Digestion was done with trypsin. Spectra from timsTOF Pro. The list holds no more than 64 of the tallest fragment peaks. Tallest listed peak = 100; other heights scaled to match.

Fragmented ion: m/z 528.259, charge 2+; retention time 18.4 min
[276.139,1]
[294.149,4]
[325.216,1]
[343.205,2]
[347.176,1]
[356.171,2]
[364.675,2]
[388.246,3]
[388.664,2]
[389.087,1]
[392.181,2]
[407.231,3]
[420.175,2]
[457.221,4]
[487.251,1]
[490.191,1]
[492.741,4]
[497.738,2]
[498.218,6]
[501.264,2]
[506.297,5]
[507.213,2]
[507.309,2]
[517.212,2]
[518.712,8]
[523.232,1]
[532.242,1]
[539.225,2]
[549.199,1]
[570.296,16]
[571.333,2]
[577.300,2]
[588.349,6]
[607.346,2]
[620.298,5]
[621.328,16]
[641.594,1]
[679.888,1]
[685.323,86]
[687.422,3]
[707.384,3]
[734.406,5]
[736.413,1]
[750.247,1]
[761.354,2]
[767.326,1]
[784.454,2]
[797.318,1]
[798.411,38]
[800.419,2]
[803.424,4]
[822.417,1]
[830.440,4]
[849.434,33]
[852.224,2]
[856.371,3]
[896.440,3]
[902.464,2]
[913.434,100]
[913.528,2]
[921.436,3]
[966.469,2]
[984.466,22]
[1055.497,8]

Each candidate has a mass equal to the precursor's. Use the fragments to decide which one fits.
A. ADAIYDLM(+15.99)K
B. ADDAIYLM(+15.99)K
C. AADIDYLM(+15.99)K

Option C. The number of matched b and y ions is 6 for A, 5 for B and 9 for C.

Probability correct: 99%
Assignments: 913.434 [y(7)], 685.323 [y(5)], 798.411 [y(6)], 849.434 [y(7)-CH4SO], 984.466 [y(8)], 570.296 [y(4)], 621.328 [y(5)-CH4SO], 734.406 [y(6)-CH4SO], 506.297 [y(4)-CH4SO], 457.221 [y(7)²⁺], 492.741 [y(8)²⁺], 294.149 [y(2)], 407.231 [y(3)], 392.181 [int. IDY], 966.469 [y(8)-H2O], 276.139 [y(2)-H2O]